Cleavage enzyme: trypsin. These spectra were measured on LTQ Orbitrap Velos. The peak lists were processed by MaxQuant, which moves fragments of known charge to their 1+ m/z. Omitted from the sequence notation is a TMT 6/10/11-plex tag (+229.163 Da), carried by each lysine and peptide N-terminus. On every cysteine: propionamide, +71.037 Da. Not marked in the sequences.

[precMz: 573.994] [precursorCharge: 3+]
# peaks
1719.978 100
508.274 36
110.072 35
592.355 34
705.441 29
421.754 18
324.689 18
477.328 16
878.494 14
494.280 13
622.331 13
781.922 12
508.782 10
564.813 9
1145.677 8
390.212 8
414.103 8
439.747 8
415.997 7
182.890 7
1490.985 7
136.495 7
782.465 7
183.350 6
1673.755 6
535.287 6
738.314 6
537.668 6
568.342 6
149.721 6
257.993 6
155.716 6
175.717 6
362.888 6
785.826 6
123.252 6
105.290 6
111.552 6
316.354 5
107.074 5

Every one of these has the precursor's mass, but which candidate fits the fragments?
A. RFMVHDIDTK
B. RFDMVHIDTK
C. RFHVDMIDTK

B, i.e. RFDMVHIDTK.

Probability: 99%
Peak assignments: 1719.978 precursor, 508.274 b6++, 110.072 imm H, 592.355 y3, 705.441 y4, 421.754 y5++, 324.689 b3++, 477.328 y2, 622.331 b8++, 564.813 b7++, 390.212 b4++, 439.747 b5++